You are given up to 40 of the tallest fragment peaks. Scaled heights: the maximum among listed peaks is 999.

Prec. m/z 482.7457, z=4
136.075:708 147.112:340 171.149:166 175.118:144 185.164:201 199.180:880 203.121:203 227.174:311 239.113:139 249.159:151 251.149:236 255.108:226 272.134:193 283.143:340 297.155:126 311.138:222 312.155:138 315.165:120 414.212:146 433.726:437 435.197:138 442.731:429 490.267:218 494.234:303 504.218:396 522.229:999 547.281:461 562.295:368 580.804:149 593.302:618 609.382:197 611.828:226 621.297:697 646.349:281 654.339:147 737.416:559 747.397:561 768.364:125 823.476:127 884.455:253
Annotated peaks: 147.112 y1+ +K; 547.281 y6+; 646.349 y7+ +V; 747.397 y8+ +T; 884.455 y9+ +H; 442.731 y9++; 580.804 y11++ +YI; 654.339 y12++ +F; 272.134 b2+ +DR; 435.197 b3+ +Y; 522.229 b4+ +S; 621.297 b5+ +V; 768.364 b6+ +F; 315.165 y3-NH3+; 433.726 y9-H2O++; 255.108 b2-NH3+; 504.218 b4-H2O+; 494.234 a4+; 593.302 a5+; 239.113 internal HT; 251.149 internal IH; 283.143 internal FY-CO; 311.138 internal FY; 414.212 internal YIH; 136.075 imm Y
Proposed peptides:
#1 DRYSVFYIHTVGGTNAK, probability 0.99
Mods: none
Mass error: -2.6 ppm
Matched intensity: 68%
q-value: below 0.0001
Precursor neutral mass: 1926.954 Da

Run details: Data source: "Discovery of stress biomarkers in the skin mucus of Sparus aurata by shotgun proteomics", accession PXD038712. The analysed material came from Sparus aurata. Sample conditions: material: skin mucus; treatment: hypoxia. Proteins were proteolysed with trypsin. Run on Q Exactive.